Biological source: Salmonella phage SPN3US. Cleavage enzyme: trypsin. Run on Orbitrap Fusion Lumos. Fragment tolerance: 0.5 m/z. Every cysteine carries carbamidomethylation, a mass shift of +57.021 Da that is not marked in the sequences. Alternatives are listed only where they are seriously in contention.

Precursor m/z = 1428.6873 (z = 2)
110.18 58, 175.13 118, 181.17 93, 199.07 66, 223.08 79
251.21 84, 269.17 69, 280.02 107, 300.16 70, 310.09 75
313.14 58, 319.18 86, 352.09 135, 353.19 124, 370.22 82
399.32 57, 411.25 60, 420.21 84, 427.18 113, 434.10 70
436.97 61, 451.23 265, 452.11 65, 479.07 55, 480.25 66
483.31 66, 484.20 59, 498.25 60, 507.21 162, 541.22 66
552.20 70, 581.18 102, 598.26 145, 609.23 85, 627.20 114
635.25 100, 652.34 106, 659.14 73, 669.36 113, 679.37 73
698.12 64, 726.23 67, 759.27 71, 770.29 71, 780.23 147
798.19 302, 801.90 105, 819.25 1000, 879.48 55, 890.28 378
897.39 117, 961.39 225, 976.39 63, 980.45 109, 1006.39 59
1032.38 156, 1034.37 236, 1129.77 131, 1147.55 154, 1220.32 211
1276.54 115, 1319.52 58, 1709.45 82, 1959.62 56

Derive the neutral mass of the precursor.
Evaluating 2 × (m/z − 1.00728) gives 2855.360 Da.

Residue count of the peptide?
The peptide has 30 residues.

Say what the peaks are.
  110.18 Imm-H
  175.13 y_1
  251.21 b_3-H2O
  269.17 b_3
  319.18 y_3
  352.09 b_4-H2O
  370.22 b_4
  420.21 y_4
  451.23 b_5-H2O
  507.21 y_5
  581.18 b_6-NH3
  598.26 b_6
  635.25 y_7
  652.34 b_7-NH3
  669.36 b_7
  770.29 a_8
  780.23 b_8-H2O
  798.19 b_8
  819.25 y_9
  879.48 b_9-H2O
  890.28 y_10
  897.39 b_9
  961.39 y_11
  980.45 y_21++
  1006.39 a_10
  1032.38 y_12
  1034.37 b_10
  1147.55 b_11
  1220.32 y_14
  1276.54 b_12
  1319.52 y_15
  1709.45 y_19

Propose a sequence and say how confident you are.
GNPTVEAEVHLEGGFVGMAAAPSGASTGSR
Estimated probability: 99%
Other contenders: nothing close

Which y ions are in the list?
y1, y3, y4, y5, y7, y9, y10, y11, y12, y14, y15, y19 and y21.